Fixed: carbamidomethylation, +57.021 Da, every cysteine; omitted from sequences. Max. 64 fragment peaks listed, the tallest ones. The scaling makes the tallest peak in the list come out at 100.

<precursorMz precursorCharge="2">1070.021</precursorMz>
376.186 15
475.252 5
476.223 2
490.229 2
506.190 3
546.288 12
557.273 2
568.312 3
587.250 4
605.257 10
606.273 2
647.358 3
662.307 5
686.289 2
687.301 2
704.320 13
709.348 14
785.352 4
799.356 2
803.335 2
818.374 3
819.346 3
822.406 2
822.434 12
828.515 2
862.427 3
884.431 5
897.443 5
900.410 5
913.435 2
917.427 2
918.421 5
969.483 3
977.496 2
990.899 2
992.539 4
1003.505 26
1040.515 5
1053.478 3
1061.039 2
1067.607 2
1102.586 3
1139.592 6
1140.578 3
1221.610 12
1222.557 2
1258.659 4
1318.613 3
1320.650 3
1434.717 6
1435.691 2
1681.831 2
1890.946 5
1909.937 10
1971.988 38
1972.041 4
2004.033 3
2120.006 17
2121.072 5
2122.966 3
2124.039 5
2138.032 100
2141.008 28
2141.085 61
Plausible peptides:
#1 VEFNDVNVDNGILYAVGGDK isolated at M+1 - 80%
#2 VEFNDVN[+0.9840]VDNGILYAVGGDK - 10%
Precursor neutral mass: 2138.027 Da (M+1 peak)
Peak annotations for the first candidate:
475.252  y5
546.288  y6
709.348  y7
822.434  y8
992.539  y10
1221.610  y12
1434.717  y14
1909.937  y18
376.186  b3
490.229  b4
605.257  b5
704.320  b6
818.374  b7
917.427  b8
587.250  b5-H2O
687.301  b6-NH3
900.410  b8-NH3
2138.032  p
506.190  int EFND

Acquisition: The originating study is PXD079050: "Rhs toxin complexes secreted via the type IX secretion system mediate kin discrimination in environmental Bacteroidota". Sample origin: Chryseobacterium nematophagum. Conditions of this sample: material: culture supernatant (secreted proteins); genotype: wild type; time: overnight culture; extract: TCA precipitation. Protein cleavage by trypsin. Run on timsTOF HT.